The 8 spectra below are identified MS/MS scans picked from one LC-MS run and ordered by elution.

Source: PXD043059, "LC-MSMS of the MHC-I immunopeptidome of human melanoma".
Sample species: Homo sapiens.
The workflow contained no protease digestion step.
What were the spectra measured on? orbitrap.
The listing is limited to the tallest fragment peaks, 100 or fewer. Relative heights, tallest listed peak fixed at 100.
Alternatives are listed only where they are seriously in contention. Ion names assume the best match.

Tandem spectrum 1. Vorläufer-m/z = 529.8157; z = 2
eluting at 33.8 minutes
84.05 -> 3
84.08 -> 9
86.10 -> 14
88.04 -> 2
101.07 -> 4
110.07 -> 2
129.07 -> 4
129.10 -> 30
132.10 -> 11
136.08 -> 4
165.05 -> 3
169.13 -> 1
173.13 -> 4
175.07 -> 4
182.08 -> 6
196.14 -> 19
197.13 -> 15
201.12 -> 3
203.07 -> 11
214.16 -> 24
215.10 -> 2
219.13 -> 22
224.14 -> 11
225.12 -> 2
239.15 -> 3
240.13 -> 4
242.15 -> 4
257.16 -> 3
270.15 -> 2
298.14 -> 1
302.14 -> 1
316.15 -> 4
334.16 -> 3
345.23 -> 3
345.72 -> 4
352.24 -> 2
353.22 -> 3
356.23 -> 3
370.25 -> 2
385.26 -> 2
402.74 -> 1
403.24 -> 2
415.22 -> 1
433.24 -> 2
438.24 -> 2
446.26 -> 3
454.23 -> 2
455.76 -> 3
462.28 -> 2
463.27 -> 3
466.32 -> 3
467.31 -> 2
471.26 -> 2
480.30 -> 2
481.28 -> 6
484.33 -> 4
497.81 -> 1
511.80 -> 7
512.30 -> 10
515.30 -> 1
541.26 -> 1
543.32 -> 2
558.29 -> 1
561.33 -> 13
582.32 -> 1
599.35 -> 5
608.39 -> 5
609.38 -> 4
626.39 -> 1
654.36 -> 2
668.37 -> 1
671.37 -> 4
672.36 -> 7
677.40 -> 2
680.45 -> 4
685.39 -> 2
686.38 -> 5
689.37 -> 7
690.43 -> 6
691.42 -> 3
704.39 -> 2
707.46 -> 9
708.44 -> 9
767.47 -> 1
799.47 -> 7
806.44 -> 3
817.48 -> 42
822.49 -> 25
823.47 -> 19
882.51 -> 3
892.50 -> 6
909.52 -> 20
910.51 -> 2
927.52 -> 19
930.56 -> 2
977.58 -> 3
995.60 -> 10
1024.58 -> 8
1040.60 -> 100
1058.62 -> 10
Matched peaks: 132.10: y1 +L, 219.13: y2 +S, 334.16: y3 +D, 561.33: y5 +KV, 817.48: y7 +KQ, 930.56: y8 +I, 242.15: b2 +QI, 370.25: b3 +K, 201.12: y2-H2O, 316.15: y3-H2O, 415.22: y4-H2O, 543.32: y5-H2O, 671.37: y6-H2O, 672.36: y6-NH3, 799.47: y7-H2O, 224.14: b2-H2O, 225.12: b2-NH3, 352.24: b3-H2O, 353.22: b3-NH3, 480.30: b4-H2O, 481.28: b4-NH3, 608.39: b5-H2O, 609.38: b5-NH3, 707.46: b6-H2O, 708.44: b6-NH3, 822.49: b7-H2O, 823.47: b7-NH3, 909.52: b8-H2O, 910.51: b8-NH3, 455.76: b8-NH3^2+, 101.07: a1, 214.16: a2, 1058.62: precursor, 175.07: internal DS-CO, 203.07: internal DS, 215.10: internal VD, 257.16: internal KQ, 302.14: internal VDS, 356.23: internal QKV, 385.26: internal KQK, 471.26: internal QKVD, 484.33: internal KQKV, 84.05: immonium Q-NH3, 84.08: immonium K-NH3, 86.10: immonium L/I, 88.04: immonium D
Peptide call: QIKQKVDSL (high, 99%)
Matched intensity: 50%

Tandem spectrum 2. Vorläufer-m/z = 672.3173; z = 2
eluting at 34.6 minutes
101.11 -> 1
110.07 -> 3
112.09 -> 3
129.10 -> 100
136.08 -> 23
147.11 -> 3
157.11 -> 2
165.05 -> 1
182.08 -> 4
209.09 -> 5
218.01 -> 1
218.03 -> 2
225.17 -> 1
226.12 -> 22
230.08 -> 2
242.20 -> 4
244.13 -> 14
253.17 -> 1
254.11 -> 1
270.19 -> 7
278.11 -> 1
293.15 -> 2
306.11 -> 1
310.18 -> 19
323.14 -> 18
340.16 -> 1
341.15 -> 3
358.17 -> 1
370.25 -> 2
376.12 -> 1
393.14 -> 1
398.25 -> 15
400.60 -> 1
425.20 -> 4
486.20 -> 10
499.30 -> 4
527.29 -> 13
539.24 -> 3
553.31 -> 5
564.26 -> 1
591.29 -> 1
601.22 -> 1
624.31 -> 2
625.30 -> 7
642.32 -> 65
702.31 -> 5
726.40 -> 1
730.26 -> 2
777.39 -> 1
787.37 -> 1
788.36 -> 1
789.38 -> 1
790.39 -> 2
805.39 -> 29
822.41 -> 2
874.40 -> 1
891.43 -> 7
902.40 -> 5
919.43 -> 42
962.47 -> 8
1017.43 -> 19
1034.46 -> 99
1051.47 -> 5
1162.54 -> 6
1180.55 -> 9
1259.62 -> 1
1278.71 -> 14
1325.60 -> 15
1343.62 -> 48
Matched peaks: 182.08: y1 +Y, 310.18: y2 +K, 425.20: y3 +D, 539.24: y4 +N, 702.31: y5 +Y, 270.19: b2 +RI, 398.25: b3 +Q, 527.29: b4 +E, 642.32: b5 +D, 805.39: b6 +Y, 919.43: b7 +N, 1034.46: b8 +D, 1162.54: b9 +K, 293.15: y2-NH3, 253.17: b2-NH3, 624.31: b5-H2O, 625.30: b5-NH3, 787.37: b6-H2O, 788.36: b6-NH3, 902.40: b7-NH3, 1017.43: b8-NH3, 242.20: a2, 370.25: a3, 499.30: a4, 777.39: a6, 891.43: a7, 1343.62: precursor, 230.08: internal ND, 244.13: internal DK, 278.11: internal YN, 358.17: internal NDK, 393.14: internal DYN, 101.11: immonium K, 112.09: immonium R-NH3, 136.08: immonium Y
Peptide call: RIQEDYNDKY (high, 99%)
Matched intensity: 65%

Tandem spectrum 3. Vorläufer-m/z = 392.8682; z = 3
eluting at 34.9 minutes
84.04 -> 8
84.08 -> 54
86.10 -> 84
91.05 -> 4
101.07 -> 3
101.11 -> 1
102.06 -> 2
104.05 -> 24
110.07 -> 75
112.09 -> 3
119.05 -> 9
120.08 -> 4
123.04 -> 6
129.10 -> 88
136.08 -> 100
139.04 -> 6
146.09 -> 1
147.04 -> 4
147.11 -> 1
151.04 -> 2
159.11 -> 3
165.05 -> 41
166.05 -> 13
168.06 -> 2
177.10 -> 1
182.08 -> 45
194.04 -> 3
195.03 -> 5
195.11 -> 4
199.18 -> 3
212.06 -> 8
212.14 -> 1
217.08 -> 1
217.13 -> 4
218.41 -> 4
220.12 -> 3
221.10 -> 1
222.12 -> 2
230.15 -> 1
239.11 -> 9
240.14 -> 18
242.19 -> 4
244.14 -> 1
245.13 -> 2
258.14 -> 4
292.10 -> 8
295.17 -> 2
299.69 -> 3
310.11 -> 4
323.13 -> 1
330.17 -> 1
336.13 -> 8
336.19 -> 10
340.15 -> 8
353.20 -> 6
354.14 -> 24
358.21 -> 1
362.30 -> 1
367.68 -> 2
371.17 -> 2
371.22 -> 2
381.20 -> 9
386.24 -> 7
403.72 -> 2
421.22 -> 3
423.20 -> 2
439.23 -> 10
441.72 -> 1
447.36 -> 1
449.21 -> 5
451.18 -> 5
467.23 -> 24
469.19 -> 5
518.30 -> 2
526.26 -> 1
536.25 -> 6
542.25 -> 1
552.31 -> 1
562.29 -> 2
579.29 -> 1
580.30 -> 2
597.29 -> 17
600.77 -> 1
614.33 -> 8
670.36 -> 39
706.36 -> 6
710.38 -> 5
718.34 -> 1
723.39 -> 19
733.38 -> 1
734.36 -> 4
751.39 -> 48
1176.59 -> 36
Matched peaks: 182.08: y1 +Y, 295.17: y2 +L, 230.15: b2 +KT, 358.21: b3 +Q, 614.33: b5 +QQ, 751.39: b6 +H, 441.72: b7^2+ +M, 212.14: b2-H2O, 733.38: b6-H2O, 734.36: b6-NH3, 367.68: b6-NH3^2+, 101.11: a1, 723.39: a6, 1176.59: precursor, 84.04: immonium Q-NH3, 84.08: immonium K-NH3, 86.10: immonium L/I, 101.07: immonium Q, 104.05: immonium M, 110.07: immonium H, 136.08: immonium Y
Peptide call: KTQQQHMLY (high, 99%)
Matched intensity: 51%

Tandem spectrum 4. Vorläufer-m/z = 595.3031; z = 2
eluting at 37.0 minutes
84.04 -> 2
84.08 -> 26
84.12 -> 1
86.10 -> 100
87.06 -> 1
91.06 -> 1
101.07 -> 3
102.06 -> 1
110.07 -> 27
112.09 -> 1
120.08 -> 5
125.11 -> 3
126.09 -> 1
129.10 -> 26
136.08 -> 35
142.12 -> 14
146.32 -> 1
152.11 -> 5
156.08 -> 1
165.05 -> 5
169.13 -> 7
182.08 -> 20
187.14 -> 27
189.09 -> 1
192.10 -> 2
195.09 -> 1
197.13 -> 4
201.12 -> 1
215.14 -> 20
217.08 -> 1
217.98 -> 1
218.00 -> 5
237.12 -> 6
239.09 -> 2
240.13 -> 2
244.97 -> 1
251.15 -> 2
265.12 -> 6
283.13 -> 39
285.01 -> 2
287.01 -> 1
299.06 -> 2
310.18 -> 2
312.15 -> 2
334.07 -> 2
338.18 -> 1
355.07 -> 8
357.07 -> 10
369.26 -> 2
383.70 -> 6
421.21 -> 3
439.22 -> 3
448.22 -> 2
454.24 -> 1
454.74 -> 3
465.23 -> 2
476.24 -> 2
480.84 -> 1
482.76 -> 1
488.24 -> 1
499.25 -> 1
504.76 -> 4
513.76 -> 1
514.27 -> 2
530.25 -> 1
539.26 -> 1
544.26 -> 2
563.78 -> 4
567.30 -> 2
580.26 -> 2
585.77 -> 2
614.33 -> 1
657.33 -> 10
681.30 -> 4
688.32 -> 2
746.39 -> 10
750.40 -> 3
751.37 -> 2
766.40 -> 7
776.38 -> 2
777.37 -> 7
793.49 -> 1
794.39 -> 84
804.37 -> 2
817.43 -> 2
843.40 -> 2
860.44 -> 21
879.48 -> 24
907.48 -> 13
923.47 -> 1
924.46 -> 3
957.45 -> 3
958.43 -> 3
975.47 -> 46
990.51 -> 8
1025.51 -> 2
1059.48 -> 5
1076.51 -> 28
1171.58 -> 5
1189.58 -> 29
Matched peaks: 182.08: y1 +Y, 283.13: y2 +T, 746.39: y6, 860.44: y7 +N, 975.47: y8 +D, 488.24: y8^2+, 1076.51: y9 +T, 215.14: b2 +LT, 657.33: b6, 794.39: b7 +H, 907.48: b8 +I, 454.24: b8^2+, 504.76: b9^2+ +T, 265.12: y2-H2O, 957.45: y8-H2O, 958.43: y8-NH3, 1059.48: y9-NH3, 530.25: y9-NH3^2+, 197.13: b2-H2O, 312.15: b3-H2O, 776.38: b7-H2O, 777.37: b7-NH3, 990.51: b9-H2O, 187.14: a2, 766.40: a7, 879.48: a8, 189.09: internal TD-CO, 217.08: internal TD, 251.15: internal HI, 465.23: internal NGRH, 86.10: immonium L/I, 87.06: immonium N, 110.07: immonium H, 112.09: immonium R-NH3, 136.08: immonium Y
Peptide call: LTDNGRHITY (high, 99%)
Matched intensity: 69%

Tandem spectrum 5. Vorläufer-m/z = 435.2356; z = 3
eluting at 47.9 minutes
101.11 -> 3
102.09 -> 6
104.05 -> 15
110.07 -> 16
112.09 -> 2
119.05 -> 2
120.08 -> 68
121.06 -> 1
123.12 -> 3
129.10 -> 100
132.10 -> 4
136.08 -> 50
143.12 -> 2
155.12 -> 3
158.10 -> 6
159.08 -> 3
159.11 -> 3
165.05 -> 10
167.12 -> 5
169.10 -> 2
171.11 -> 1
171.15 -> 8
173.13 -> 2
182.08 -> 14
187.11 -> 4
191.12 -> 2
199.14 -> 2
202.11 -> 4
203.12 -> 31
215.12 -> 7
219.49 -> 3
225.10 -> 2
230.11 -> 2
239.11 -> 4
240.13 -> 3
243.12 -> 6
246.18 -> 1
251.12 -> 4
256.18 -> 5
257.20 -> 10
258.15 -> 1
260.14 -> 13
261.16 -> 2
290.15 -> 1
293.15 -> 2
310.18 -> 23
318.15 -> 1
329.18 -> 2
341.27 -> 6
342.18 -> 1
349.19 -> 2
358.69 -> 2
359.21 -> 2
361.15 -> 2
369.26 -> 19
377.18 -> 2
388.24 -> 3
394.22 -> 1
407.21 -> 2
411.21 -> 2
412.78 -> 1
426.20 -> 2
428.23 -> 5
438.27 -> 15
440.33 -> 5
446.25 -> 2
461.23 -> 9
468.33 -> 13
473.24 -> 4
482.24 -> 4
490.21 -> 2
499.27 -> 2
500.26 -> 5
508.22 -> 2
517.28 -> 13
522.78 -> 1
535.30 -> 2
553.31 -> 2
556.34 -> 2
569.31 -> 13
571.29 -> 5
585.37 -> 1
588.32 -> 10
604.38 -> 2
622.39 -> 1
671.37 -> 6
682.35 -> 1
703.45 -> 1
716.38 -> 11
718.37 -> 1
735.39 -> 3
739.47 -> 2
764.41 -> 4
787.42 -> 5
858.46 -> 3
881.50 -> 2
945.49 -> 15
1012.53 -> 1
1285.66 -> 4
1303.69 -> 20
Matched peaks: 182.08: y1 +Y, 310.18: y2 +K, 438.27: y3 +K, 569.31: y4 +M, 716.38: y5 +F, 358.69: y5^2+, 787.42: y6 +A, 394.22: y6^2+, 858.46: y7 +A, 945.49: y8 +S, 473.24: y8^2+, 522.78: y9^2+ +V, 260.14: b2 +KM, 359.21: b3 +V, 446.25: b4 +S, 517.28: b5 +A, 588.32: b6 +A, 735.39: b7 +F, 293.15: y2-NH3, 243.12: b2-NH3, 342.18: b3-NH3, 428.23: b4-H2O, 499.27: b5-H2O, 500.26: b5-NH3, 571.29: b6-NH3, 718.37: b7-NH3, 101.11: a1, 1303.69: precursor, 159.08: internal SA, 159.11: internal VS-CO, 169.10: internal VS-H2O, 187.11: internal VS, 230.11: internal SAA, 240.13: internal VSA-H2O, 257.20: internal KK, 258.15: internal VSA, 290.15: internal AAF, 318.15: internal MVS, 329.18: internal VSAA, 377.18: internal SAAF, 388.24: internal MKK, 407.21: internal FMK, 535.30: internal FMKK, 104.05: immonium M, 120.08: immonium F, 136.08: immonium Y
Peptide call: KMVSAAFMKKY (high, 99%)
Matched intensity: 53%

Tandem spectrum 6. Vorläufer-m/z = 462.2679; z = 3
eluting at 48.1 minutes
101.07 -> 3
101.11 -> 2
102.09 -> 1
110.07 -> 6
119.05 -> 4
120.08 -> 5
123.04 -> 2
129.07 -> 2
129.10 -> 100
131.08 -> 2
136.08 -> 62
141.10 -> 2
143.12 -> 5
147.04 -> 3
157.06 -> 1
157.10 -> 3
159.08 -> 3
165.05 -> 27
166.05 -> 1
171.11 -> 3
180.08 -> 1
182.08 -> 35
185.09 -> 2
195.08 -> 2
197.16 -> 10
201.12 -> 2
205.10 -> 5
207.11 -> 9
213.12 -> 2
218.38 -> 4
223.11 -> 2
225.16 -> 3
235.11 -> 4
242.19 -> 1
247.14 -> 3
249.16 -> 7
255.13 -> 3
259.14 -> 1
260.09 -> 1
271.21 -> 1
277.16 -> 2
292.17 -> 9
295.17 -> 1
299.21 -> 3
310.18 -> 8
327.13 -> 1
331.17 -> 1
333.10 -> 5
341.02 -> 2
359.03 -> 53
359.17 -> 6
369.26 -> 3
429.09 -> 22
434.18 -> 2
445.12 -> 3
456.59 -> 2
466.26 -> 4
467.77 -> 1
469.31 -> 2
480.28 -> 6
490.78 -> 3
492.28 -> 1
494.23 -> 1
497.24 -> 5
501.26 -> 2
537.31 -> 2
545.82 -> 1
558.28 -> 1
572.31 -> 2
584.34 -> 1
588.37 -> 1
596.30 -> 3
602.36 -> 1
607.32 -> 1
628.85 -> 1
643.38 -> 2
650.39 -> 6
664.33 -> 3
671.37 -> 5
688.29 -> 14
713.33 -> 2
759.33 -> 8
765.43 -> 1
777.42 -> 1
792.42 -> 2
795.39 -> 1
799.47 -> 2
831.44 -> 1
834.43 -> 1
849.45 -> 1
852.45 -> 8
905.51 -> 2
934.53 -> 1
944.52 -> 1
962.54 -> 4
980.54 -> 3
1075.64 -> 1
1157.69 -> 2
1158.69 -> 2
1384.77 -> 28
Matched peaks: 182.08: y1 +Y, 295.17: y2 +L, 480.28: y4 +KG, 650.39: y6 +GI, 852.45: y8 +SD, 980.54: y9 +K, 490.78: y9^2+, 572.31: y10^2+ +Y, 628.85: y11^2+ +I, 242.19: b2 +KI, 792.42: b7, 905.51: b8 +I, 545.82: b10^2+ +KG, 602.36: b11^2+ +L, 277.16: y2-H2O, 834.43: y8-H2O, 962.54: y9-H2O, 225.16: b2-NH3, 537.31: b10-NH3^2+, 101.11: a1, 456.59: precursor-NH3^3+, 260.09: internal SDG, 299.21: internal GIK, 492.28: internal IYKS, 494.23: internal YKSD, 136.08: immonium Y
Peptide call: KIYKSDGIKGLY (high, 99%)
Matched intensity: 26%

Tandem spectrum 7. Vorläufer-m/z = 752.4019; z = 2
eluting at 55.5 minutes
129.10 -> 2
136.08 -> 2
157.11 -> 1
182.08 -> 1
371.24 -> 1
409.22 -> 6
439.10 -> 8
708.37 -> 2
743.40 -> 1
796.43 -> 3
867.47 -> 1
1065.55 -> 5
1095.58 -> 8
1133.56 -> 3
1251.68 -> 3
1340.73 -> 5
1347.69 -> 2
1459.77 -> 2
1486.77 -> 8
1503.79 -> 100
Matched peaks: 182.08: y1 +Y, 409.22: y3 +RA, 708.37: y6 +ALD, 1133.56: y10, 1347.69: y12 +TL, 371.24: b3 +RTL, 796.43: b7, 867.47: b8 +A, 1095.58: b10 +LD, 1251.68: b11 +R, 743.40: precursor-H2O^2+, 1503.79: precursor, 136.08: immonium Y
Peptide call: RTLPQAEALDRAY (high, 99%)
Matched intensity: 81%

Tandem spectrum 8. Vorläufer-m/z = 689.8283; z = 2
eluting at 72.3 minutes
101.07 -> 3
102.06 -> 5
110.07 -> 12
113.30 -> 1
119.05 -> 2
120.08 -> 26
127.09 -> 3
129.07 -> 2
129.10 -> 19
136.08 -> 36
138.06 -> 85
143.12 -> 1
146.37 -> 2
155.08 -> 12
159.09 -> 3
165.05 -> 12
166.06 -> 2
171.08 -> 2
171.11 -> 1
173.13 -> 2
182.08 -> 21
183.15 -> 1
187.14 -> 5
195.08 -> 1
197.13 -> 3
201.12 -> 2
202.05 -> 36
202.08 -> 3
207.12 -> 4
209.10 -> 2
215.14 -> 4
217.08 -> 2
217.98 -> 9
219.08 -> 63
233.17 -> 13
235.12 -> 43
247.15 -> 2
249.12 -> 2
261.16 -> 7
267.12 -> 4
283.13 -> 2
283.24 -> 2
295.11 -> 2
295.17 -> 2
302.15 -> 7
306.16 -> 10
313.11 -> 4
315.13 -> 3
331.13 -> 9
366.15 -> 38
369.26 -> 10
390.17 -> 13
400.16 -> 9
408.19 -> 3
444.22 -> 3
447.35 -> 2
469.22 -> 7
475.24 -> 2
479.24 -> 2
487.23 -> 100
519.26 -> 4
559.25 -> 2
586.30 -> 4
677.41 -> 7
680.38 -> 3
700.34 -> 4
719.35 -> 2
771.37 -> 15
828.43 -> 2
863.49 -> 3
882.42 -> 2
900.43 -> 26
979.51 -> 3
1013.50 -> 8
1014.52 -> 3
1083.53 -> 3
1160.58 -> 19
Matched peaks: 182.08: y1 +Y, 390.17: y3 +HA, 487.23: y4 +P, 586.30: y5 +V, 700.34: y6 +N, 771.37: y7 +A, 900.43: y8 +E, 1013.50: y9 +L, 1160.58: y10 +F, 219.08: b2 +AM(+15.99), 366.15: b3 +F, 479.24: b4 +L, 469.22: y4-H2O, 882.42: y8-H2O, 155.08: b2-CH4SO, 302.15: b3-CH4SO, 197.13: internal VP, 207.12: internal PH-CO, 209.10: internal HA, 233.17: internal FL-CO, 235.12: internal PH, 261.16: internal FL, 267.12: internal M(+15.99)F-CO, 295.11: internal M(+15.99)F, 306.16: internal PHA, 315.13: internal EAN, 408.19: internal M(+15.99)FL, 102.06: immonium E, 110.07: immonium H, 120.08: immonium F, 136.08: immonium Y
Peptide call: AM(+15.99)FLEANVPHAY (high, 99%)
Matched intensity: 64%